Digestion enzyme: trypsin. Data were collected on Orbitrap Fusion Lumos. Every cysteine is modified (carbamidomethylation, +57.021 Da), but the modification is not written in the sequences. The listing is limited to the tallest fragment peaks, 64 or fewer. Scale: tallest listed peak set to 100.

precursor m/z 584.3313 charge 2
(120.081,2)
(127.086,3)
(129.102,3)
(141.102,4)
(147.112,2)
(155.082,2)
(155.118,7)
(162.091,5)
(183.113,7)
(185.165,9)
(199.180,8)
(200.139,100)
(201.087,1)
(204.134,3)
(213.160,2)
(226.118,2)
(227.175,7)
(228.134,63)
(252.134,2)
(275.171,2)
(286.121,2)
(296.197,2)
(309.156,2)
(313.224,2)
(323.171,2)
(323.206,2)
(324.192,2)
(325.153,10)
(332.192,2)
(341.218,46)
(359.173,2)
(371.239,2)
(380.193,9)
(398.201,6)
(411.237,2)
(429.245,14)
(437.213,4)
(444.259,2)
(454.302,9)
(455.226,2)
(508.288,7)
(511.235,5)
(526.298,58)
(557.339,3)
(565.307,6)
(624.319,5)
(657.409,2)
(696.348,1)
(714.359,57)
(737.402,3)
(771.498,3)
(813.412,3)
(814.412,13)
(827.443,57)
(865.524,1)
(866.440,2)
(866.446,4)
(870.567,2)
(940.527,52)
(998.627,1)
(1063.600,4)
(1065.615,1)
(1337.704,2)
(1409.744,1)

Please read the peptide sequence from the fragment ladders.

For the precursor at m/z 584.3313 in charge state 2+, the neutral mass is 1166.648 Da.

y series, C-terminal residue first, counted from water plus a proton (19.018):
y1 147.112: +128.094 = K
y2 204.134: +57.022 = G
y3 275.171: +71.037 = A
y4 332.192: +57.021 = G
y5 429.245: +97.053 = P
y6 526.298: +97.053 = P
y8 714.359: +188.061 = perhaps G + M, or S + T (order unknown)
y9 827.443: +113.084 = L/I
y10 940.527: +113.084 = L/I
Gap between the last y ion and the whole peptide (MH+): 227.13 = perhaps A + R, or L/I + N, or Q + V (order unknown)

b series, read from the N-terminus, beginning at a proton (1.007):
b2 228.134: +227.127 = perhaps A + R, or L/I + N, or Q + V (order unknown)
b3 341.218: +113.084 = L/I
b4 454.302: +113.084 = L/I

So far the sequence reads [227.127]LL[188.061]PPGAGK, with masses in place of the unread parts. Read L as L or I.

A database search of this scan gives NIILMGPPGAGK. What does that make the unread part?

NI accounts for the 227.127 gap (calc. 227.127).
MG accounts for the 188.061 gap (calc. 188.062).
The whole peptide comes to 1166.648 Da, against 1166.648 measured.

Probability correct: 99%
Fragment annotation: [(127.086, "int(GP-CO)"), (129.102, "y1-H2O"), (147.112, "y1"), (155.082, "int(GP)"), (199.180, "int(II-CO)"), (200.139, "a2"), (204.134, "y2"), (226.118, "int(PGA)"), (227.175, "int(II)"), (228.134, "b2"), (252.134, "int(GPP)"), (275.171, "y3"), (286.121, "int(MGP)"), (309.156, "int(GPPG)"), (313.224, "a3"), (323.171, "int(PPGA)"), (323.206, "b3-H2O"), (324.192, "b3-NH3"), (332.192, "y4"), (341.218, "b3"), (380.193, "int(PPGAG)"), (429.245, "y5"), (454.302, "b4"), (526.298, "y6"), (714.359, "y8"), (827.443, "y9"), (940.527, "y10")]